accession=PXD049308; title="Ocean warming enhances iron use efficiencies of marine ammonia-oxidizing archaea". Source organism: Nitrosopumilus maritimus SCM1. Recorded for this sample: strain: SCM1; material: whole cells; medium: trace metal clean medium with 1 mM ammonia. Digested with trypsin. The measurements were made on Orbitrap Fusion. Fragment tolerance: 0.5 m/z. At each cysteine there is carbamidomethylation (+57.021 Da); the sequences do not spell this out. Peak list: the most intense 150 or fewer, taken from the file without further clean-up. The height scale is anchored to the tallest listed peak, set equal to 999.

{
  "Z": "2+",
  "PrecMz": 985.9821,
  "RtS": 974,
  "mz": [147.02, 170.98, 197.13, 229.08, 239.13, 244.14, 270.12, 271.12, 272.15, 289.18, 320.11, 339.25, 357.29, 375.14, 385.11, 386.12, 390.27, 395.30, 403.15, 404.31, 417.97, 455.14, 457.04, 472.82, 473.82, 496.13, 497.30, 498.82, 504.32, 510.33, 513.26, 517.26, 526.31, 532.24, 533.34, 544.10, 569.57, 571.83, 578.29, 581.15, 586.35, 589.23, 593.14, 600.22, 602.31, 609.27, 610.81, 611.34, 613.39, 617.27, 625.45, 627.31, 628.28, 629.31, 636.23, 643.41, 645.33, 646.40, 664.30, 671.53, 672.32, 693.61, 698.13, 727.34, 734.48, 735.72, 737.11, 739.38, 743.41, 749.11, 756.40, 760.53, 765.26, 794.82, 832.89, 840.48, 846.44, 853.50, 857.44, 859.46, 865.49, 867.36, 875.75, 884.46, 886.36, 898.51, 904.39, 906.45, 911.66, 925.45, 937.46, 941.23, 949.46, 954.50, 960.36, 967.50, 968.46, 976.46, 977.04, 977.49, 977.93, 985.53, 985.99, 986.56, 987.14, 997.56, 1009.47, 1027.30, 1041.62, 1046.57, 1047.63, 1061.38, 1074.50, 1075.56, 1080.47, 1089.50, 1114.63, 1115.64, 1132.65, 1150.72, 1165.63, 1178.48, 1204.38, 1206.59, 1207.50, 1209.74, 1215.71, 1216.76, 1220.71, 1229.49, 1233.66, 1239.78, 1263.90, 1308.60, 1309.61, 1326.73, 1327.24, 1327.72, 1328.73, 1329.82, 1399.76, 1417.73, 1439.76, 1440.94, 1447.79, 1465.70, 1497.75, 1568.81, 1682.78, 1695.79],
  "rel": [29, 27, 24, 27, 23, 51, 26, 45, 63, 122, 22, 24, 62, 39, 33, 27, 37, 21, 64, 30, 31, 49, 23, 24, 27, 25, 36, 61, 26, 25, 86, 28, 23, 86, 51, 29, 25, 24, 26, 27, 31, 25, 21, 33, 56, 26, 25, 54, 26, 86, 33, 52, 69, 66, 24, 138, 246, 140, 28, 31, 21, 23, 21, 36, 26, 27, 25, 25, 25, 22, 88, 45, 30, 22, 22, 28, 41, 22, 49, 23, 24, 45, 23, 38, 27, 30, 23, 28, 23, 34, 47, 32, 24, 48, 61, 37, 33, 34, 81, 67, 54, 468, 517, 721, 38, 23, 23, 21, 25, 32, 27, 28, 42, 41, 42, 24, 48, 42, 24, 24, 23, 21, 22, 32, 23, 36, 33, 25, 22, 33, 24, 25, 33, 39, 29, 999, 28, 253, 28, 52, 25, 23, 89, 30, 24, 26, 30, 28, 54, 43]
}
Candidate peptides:
  CKNEIPDTEQLGPVNEK (confidence 0.99)
Modified residues: only the fixed ones
Theoretical neutral mass: 1969.9415 Da
Mass error: +4.1 ppm
Explained intensity: 33%
Protein match: Fe(2+)-trafficking protein (Nmar_1422, A9A3Q6)
Protein positions: 8-24
Protein's organism: Nitrosopumilus maritimus
Precursor neutral mass: 1969.950 Da
Order not fixed by the main ion series: C1-K2, P6-D7, T8-E9, P13-V14, E16-K17
Fragment ions:
1326.73	y12
645.33	b5
643.41	y6
289.18	b2
1439.76	y13
756.40	y7
532.24	b4
617.27	a5
977.04	precursor-H2O^2
628.28	b5-NH3
403.15	b3
272.15	b2-NH3
1682.78	y15
627.31	b5-H2O
857.44	b7
1114.63	y10
271.12	b2-H2O
1695.79	b15
1115.64	y10 M+1
375.14	a3
884.46	y8
390.27	y3
385.11	b3-H2O
586.35	y5
1440.94	y13 M+1
1568.81	y14
504.32	a4
1465.70	b13-NH3
739.38	y7-NH3